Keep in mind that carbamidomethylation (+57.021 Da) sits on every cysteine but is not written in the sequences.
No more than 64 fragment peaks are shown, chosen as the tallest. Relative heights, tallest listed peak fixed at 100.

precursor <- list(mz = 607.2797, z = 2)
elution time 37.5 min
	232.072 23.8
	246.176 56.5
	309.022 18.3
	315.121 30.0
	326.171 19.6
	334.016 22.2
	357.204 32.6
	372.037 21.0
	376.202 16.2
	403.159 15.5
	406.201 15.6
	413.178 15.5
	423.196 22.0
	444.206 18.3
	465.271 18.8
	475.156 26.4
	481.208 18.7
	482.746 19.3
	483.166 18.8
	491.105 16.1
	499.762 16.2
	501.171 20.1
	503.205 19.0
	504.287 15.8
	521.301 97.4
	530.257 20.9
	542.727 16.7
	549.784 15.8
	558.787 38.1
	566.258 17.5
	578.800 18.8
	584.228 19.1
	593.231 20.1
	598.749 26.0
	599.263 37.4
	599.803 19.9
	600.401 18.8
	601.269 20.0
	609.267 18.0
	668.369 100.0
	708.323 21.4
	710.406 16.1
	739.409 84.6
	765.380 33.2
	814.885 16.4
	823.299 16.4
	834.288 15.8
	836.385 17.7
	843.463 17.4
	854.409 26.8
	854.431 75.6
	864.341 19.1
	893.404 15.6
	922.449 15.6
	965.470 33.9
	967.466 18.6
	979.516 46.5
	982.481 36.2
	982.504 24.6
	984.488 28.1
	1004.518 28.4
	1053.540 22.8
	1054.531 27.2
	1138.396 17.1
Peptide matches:
#1 CAQDAFFQVK - 99%
Chemical formula: C54H80N14O16S; Theoretical neutral mass: 1212.5597 Da; Intensity explained: 40%; Cleavages seen: 7 of 9; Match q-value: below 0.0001; Termini: one end was not made by the enzyme
Interpreted peaks:
	232.072 23.8 [b2]
	246.176 56.5 [y2]
	309.022 18.3 [?]
	315.121 30.0 [?]
	326.171 19.6 [y5-17^2+]
	334.016 22.2 [?]
	357.204 32.6 [y3-17]
	372.037 21.0 [?]
	376.202 16.2 [?]
	403.159 15.5 [?]
	406.201 15.6 [?]
	413.178 15.5 [?]
	423.196 22.0 [internal FFQ]
	444.206 18.3 [?]
	465.271 18.8 [?]
	475.156 26.4 [b4]
	481.208 18.7 [?]
	482.746 19.3 [y8-18^2+]
	483.166 18.8 [?]
	491.105 16.1 [?]
	499.762 16.2 [?]
	501.171 20.1 [?]
	503.205 19.0 [?]
	504.287 15.8 [y4-17]
	521.301 97.4 [y4]
	530.257 20.9 [?]
	542.727 16.7 [?]
	549.784 15.8 [?]
	558.787 38.1 [?]
	566.258 17.5 [?]
	578.800 18.8 [?]
	584.228 19.1 [?]
	593.231 20.1 [?]
	598.749 26.0 [?]
	599.263 37.4 [?]
	599.803 19.9 [?]
	600.401 18.8 [?]
	601.269 20.0 [?]
	609.267 18.0 [?]
	668.369 100.0 [y5]
	708.323 21.4 [?]
	710.406 16.1 [?]
	739.409 84.6 [y6]
	765.380 33.2 [?]
	814.885 16.4 [?]
	823.299 16.4 [b7-17]
	834.288 15.8 [?]
	836.385 17.7 [?]
	843.463 17.4 [?]
	854.409 26.8 [?]
	854.431 75.6 [y7]
	864.341 19.1 [?]
	893.404 15.6 [?]
	922.449 15.6 [?]
	965.470 33.9 [y8-17]
	967.466 18.6 [?]
	979.516 46.5 [?]
	982.481 36.2 [?]
	982.504 24.6 [y8]
	984.488 28.1 [?]
	1004.518 28.4 [?]
	1053.540 22.8 [y9]
	1054.531 27.2 [?]
	1138.396 17.1 [?]

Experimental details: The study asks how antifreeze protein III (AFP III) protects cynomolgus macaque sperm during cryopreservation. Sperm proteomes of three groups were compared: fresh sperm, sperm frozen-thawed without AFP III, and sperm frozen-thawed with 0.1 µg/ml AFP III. Recorded for this sample: organism: Macaca fascicularis; material: sperm. Cleavage enzyme: trypsin. Tandem mass spectra were obtained on timsTOF Pro.